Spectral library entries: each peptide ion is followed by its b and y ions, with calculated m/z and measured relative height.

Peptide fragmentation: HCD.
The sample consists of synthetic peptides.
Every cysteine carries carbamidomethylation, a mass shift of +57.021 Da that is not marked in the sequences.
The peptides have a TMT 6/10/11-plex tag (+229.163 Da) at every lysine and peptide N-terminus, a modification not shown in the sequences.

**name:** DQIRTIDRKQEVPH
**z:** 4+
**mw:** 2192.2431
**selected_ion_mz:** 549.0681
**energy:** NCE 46
Product m/z	INTENSITY	ion
156.077	999	y1
253.130	490	y2
345.197	420	b1
352.198	10	y3
371.724	90	b4(2+)
409.905	10	b8(3+)
473.256	300	b2
478.790	30	b6(2+)
528.991	70	b9(3+)
536.303	280	b7(2+)
561.833	20	y7(2+)
571.677	50	b10(3+)
574.339	20	y12(3+)
586.340	150	b3
614.354	60	b8(2+)
614.691	80	b11(3+)
617.025	30	y13(3+)
619.346	20	y8(2+)
680.065	50	b13(3+)
726.412	40	y10(2+)
843.489	20	b5
1071.600	20	b7
$$$$

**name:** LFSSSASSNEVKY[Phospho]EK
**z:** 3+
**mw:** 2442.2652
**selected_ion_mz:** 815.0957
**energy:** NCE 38
Product m/z	INTENSITY	ion
343.254	999	b1
376.276	879	y1
490.323	340	b2
505.318	200	y2
553.307	180	y4(2+)
577.355	160	b3
602.841	280	y5(2+)
664.387	140	b4
667.362	70	y6(2+)
748.348	170	y3
751.419	210	b5
767.900	130	y8(2+)
811.416	100	y9(2+)
822.456	190	b6
848.470	140	b12(2+)
890.450	70	y11(2+)
909.488	80	b7
933.966	120	y12(2+)
977.482	120	y13(2+)
996.520	70	b8
1051.016	90	y14(2+)
1105.606	200	y4
1110.563	130	b9
1239.605	90	b10
1338.674	100	b11
$$$$

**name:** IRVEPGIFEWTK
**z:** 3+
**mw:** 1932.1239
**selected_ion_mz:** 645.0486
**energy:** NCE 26
Product m/z	INTENSITY	ion
364.237	333	b4(2+)
477.323	666	y2
571.350	333	b8(2+)
635.871	999	b9(2+)
663.403	666	y3
728.911	333	b10(2+)
$$$$

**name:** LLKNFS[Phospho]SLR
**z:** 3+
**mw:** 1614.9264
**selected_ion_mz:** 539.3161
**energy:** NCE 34
Product m/z	INTENSITY	ion
175.119	999	y1
288.203	110	y2
343.254	320	b1
375.235	350	y3
407.302	240	b3(2+)
456.338	140	b2
464.323	290	b4(2+)
537.857	230	b5(2+)
$$$$

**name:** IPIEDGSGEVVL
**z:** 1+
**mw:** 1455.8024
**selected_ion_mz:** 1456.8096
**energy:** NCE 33
Product m/z	INTENSITY	ion
231.170	20	y2
343.254	999	b1
440.307	70	b2
553.391	160	b3
682.434	210	b4
797.461	549	b5
854.482	80	b6
941.514	100	b7
998.536	90	b8
1114.563	160	y11
1127.578	380	b9
1226.647	310	b10
1325.715	240	b11
$$$$

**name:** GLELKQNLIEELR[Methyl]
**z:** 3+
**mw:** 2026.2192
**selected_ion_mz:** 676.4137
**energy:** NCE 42
Product m/z	INTENSITY	ion
189.135	969	y1
287.192	260	b1
302.219	999	y2
400.276	200	b2
431.261	200	y3
500.334	280	b5(2+)
529.318	480	b3
560.304	100	y4
564.363	200	b6(2+)
621.385	699	b7(2+)
642.402	170	b4
673.388	110	y5
677.927	450	b8(2+)
693.419	30	y9(2+)
734.469	180	b9(2+)
749.961	80	y10(2+)
786.472	90	y6
798.990	240	b10(2+)
814.483	40	y11(2+)
863.511	160	b11(2+)
871.025	20	y12(2+)
900.515	130	y7
920.053	30	b12(2+)
1028.573	80	y8
$$$$